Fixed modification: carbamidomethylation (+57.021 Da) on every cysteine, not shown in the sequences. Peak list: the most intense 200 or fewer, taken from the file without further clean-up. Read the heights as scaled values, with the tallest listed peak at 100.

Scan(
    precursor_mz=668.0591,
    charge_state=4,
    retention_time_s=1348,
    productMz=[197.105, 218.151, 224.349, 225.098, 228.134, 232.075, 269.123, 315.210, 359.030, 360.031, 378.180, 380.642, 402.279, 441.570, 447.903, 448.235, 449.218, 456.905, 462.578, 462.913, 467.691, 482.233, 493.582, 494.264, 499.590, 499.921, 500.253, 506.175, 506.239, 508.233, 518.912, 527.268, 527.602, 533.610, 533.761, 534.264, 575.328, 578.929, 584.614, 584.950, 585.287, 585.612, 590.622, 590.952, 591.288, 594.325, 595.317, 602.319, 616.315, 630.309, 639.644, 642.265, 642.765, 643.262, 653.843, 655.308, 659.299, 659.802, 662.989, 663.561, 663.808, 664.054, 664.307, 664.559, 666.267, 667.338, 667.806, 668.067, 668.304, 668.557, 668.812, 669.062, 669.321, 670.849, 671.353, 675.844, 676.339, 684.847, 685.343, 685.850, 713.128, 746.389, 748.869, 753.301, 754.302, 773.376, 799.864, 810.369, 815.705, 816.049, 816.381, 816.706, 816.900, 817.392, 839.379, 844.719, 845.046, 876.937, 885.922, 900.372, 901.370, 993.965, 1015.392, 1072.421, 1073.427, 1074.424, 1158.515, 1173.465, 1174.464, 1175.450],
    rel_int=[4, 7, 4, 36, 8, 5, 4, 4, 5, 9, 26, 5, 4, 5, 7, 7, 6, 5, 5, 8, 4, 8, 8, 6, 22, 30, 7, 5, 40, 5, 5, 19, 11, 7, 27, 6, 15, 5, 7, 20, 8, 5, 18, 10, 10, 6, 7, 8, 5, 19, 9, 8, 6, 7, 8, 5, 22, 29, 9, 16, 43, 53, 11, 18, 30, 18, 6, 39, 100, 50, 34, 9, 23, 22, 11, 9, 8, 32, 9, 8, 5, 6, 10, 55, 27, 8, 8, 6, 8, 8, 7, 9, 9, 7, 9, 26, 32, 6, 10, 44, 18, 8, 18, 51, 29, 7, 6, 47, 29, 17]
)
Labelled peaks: 218.15 is y2 +AK; 378.18 is y3 +C; 449.22 is y4 +A; 506.24 is y5 +G; 666.27 is y6 +C; 753.30 is y7 +S; 900.37 is y8 +F; 1015.39 is y9 +D; 1072.42 is y10 +G; 1173.47 is y11 +T; 815.71 is y22+++; 844.72 is y23+++ +S; 225.10 is b2 +HS; 482.23 is b5 +GSL; 595.32 is b6 +I; 616.32 is b11++; 684.85 is b12++ +H; 456.91 is b12+++; 748.87 is b13++ +Q; 499.59 is b13+++; 590.62 is b16+++ +TGD; 639.64 is b17+++ +F; 642.27 is y12-H2O++; 675.84 is b12-H2O++; 993.97 is b18-NH3++; 197.11 is a2; 663.56 is prec-H2O++++; 663.81 is prec-NH3++++; 228.13 is internal-IN; 232.08 is internal-AC; 499.92 is b13+++ 13C; 500.25 is b13+++ 13C2; 590.95 is b16+++ 13C; 591.29 is b16+++ 13C2; 642.77 is y12-H2O++ 13C; 643.26 is y12-H2O++ 13C2; 664.05 is prec-NH3++++ 13C; 664.31 is prec-NH3++++ 13C2; 664.56 is prec-NH3++++ 13C3; 685.34 is b12++ 13C; 685.85 is b12++ 13C2; 754.30 is y7 13C; 845.05 is y23+++ 13C; 901.37 is y8 13C; 1073.43 is y10 13C; 1074.42 is y10 13C2; 1174.46 is y11 13C
Leading candidate: HSGSLINHRQTHQTGDFSCGACAK
Est. probability: 99%
Elemental formula: C108H169N39O37S2 | Calculated monoisotopic mass: 2668.1983 Da | Mass error: +3.4 ppm | Protein match: Zinc finger protein 646 (ZNF646, O15015) | Organism: Homo sapiens | Residues whose order the peaks leave open: G3-L5, N7-T11, A23-K24

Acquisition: Organism of origin: Homo sapiens. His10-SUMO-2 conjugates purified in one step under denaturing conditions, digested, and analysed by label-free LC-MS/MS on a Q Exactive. The sample was digested using trypsin. Fragmentation was done with HCD.